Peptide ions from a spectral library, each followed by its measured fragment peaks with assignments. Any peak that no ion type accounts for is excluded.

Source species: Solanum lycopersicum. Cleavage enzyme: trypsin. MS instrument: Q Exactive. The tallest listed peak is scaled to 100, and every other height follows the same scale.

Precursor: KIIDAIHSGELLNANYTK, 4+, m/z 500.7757
110.0714 <19.5> imm(H)
129.1024 <100.0> y1-H2O
130.0858 <14.6> y1-NH3
136.0758 <40.7> imm(Y)
147.1128 <31.5> y1
248.1601 <19.1> y2
300.1570 <9.9> IDA internal
396.2417 <6.3> b7 2+
409.2215 <5.6> AIHS internal
411.2240 <16.8> y3
508.2409 <5.9> y4-NH3
524.2824 <6.2> b10-NH3 2+
525.2658 <17.0> y4
532.7910 <88.1> b10 2+
596.3064 <29.0> y5
693.3226 <17.4> y6-NH3
710.3439 <50.4> y6
1064.5739 <12.2> b10
Confidence: 99%